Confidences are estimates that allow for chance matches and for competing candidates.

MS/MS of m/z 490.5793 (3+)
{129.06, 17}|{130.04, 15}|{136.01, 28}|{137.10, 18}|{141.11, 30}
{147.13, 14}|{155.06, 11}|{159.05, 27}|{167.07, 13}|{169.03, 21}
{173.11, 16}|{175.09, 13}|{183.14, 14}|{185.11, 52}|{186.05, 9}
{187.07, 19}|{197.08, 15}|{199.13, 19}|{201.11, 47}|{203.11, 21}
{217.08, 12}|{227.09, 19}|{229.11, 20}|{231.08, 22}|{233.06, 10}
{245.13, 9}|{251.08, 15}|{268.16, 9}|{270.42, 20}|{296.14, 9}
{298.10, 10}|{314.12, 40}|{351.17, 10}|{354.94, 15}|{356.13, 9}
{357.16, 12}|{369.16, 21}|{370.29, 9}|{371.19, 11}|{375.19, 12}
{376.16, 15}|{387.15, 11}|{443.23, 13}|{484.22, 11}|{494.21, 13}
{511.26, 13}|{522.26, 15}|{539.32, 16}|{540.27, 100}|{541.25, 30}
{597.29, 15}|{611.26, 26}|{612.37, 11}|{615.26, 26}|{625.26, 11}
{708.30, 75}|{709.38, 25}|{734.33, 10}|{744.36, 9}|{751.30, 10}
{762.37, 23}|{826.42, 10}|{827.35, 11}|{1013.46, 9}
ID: K[+8.0142]SYPMFPAPEER[+10.0083] (very strong, 99%)
Modified residues: a heavy SILAC label on K1 and a heavy SILAC label on R12
Precursor mass error: +1.4 ppm
Bonds covered: 9 of 11
Observed mass: 1468.716 Da
Fragment assignments: y_4 (540.27) | y_6 (708.30) | y_1 (185.11) | y_2 (314.12) | y_4 isotope (541.25) | Y immonium (136.01) | y_5 (611.26) | b_5 (615.26) | y_6 isotope (709.38) | b_6 (762.37) | b_3-H2O (369.16) | b_5-H2O (597.29) | y_6++ (354.94) | y_4-H2O (522.26) | y_1-H2O (167.07) | y_8++ (494.21) | y_3 (443.23) | b_3 (387.15) | y_5 isotope (612.37) | b_4 (484.22) | b_6-H2O (744.36) | y_2-H2O (296.14)

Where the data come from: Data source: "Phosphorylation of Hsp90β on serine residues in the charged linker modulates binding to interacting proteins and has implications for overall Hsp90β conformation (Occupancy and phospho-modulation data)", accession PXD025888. Sample from Homo sapiens. Hsp90β immunopurified, SDS-PAGE, trypsin/LysC digestion, SILAC heavy reference mixed 1:1; or miST digestion with TiO2 phosphopeptide enrichment. Orbitrap Fusion, nanoLC C18, PRM or DDA. MS/MS acquired on Orbitrap Fusion. Fragment tolerance: 0.5 m/z.